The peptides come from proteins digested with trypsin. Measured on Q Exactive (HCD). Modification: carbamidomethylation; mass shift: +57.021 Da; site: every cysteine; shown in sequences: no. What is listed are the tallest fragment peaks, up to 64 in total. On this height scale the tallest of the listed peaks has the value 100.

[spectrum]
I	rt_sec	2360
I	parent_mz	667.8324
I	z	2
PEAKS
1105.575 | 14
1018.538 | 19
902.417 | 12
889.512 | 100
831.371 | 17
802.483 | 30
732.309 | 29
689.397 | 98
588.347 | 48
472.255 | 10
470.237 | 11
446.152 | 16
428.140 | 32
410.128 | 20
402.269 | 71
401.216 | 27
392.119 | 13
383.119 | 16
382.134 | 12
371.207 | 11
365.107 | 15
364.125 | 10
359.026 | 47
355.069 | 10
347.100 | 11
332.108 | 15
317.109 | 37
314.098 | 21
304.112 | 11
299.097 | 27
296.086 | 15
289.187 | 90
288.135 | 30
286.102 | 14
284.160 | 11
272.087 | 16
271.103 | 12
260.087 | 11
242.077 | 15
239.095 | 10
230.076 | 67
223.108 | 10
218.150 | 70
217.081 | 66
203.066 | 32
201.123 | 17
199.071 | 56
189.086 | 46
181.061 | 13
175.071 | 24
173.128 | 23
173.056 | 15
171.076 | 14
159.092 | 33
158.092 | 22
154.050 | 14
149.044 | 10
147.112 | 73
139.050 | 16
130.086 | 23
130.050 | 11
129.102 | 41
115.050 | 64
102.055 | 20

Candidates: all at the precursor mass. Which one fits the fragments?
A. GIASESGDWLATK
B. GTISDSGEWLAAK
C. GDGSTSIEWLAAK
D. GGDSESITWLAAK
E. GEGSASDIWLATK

Option D, GGDSESITWLAAK.

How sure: very high, 99%
What each peak is: y1 +K = 147.112, y2 +A = 218.150, y3 +A = 289.187, y4 +L = 402.269, y5 +W = 588.347, y6 +T = 689.397, y7 +I = 802.483, y8 +S = 889.512, b2 +GG = 115.050, b3 +D = 230.076, b4 +S = 317.109, b5 +E = 446.152, y1-H2O = 129.102, y1-NH3 = 130.086, y2-NH3 = 201.123, b4-H2O = 299.097, b5-H2O = 428.140, internal-GD = 173.056, internal-DS-CO = 175.071, internal-SE-CO = 189.086, internal-SE-H2O = 199.071, internal-DS = 203.066, internal-SE = 217.081, internal-GDS-H2O = 242.077, internal-GDS = 260.087, internal-SES-H2O = 286.102, internal-TW = 288.135, internal-SES = 304.112, internal-DSE-H2O = 314.098, internal-DSE = 332.108, internal-WLA = 371.207, internal-ITW = 401.216, internal-TWLA = 472.255, imm. E = 102.055, imm. W = 159.092